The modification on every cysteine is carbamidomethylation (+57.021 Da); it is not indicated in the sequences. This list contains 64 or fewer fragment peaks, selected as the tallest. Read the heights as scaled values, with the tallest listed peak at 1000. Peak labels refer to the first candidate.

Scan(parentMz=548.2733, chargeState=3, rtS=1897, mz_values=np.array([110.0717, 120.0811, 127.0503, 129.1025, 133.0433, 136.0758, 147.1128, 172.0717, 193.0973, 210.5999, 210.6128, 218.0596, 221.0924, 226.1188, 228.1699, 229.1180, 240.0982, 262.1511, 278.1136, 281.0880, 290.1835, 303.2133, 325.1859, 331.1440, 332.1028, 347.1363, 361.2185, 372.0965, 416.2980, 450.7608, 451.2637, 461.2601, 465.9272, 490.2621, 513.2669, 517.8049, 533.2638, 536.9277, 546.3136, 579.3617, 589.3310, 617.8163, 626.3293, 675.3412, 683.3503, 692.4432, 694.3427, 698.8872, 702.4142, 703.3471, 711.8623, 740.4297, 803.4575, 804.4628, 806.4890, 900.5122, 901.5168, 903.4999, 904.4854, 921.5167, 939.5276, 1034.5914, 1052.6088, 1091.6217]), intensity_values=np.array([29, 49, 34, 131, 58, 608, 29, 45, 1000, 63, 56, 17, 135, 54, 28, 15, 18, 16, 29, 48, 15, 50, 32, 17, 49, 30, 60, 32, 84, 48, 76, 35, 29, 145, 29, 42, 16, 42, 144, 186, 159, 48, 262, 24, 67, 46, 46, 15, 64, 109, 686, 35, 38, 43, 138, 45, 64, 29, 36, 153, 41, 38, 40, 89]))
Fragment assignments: 129.10 y_1-H2O; 133.04 Imm-C(cam); 136.08 Imm-Y; 147.11 y_1; 172.07 GN internal; 193.10 a_2; 218.06 CG internal; 221.09 b_2; 229.12 LD internal; 278.11 b_3; 290.18 y_4 2+; 303.21 y_2; 331.14 CGL internal; 332.10 GNC internal; 416.30 y_3; 461.26 y_7 2+; 517.80 y_8 2+; 546.31 y_9 2+; 579.36 y_4; 617.82 y_10-NH3 2+; 626.33 y_10 2+; 683.35 y_11 2+; 692.44 y_5; 703.35 y_12-NH3 2+; 711.86 y_12 2+; 806.49 y_6; 903.50 y_7-H2O; 904.49 y_7-NH3; 921.52 y_7; 1034.59 y_8; 1091.62 y_9
Interpretation: GYGNCGLDNLYLRK
P(correct): 99%
PTMs: only the fixed ones
Formula: C71H111N21O22S
Cleavages seen: 12 of 13
From protein: Zinc finger protein 195 (ZNF195, O14628)
Taxon: Homo sapiens
Neutral mass: 1641.798 Da
Stretches of unproven order: G1-Y2

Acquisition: Sample from Homo sapiens. The digesting enzyme was trypsin. The spectra were recorded with HCD fragmentation.